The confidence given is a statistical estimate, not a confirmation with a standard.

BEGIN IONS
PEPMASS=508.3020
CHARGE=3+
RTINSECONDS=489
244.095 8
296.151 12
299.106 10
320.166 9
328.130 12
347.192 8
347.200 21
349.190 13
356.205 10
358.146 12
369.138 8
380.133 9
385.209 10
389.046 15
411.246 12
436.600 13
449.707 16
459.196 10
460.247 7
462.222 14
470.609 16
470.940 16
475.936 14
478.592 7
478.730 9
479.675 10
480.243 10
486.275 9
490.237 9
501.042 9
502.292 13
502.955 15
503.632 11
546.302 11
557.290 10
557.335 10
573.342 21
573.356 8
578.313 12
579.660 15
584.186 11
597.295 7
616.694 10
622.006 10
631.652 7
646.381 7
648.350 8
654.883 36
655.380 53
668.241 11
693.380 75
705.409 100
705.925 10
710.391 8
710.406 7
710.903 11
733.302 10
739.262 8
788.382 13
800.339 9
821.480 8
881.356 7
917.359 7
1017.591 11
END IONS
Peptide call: ITYKPVKHGRPGIG (prob. 90%)
Modifications: none
Chemical formula: C70H115N21O17
Calculated monoisotopic mass: 1521.8780 Da
Explained intensity: 41%
Backbone bonds with an ion: 6 of 13
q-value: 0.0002
Source protein: Small ribosomal subunit protein uS19 (Rps15, P62843)
Residues: 121-134
Protein's organism: Mus musculus
Fragment matches:
| m/z | ion |
|---|---|
| 693.380 | y7 |
| 347.192 | y7++ |
| 821.480 | y8 |
| 411.246 | y8++ |
| 1017.591 | y10 |
| 573.342 | y11++ |
| 654.883 | y12++ |
| 705.409 | y13++ |
| 470.609 | y13+++ |
| 502.292 | prec-H2O+++ |
| 470.940 | y13+++ isotope |
| 655.380 | y12++ isotope |

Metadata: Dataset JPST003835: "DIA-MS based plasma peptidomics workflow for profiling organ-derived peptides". Taxon: Mus musculus. Sample conditions: material: liver; extract: endogenous peptide extract. Protease digestion: not performed. Measured on timsTOF HT.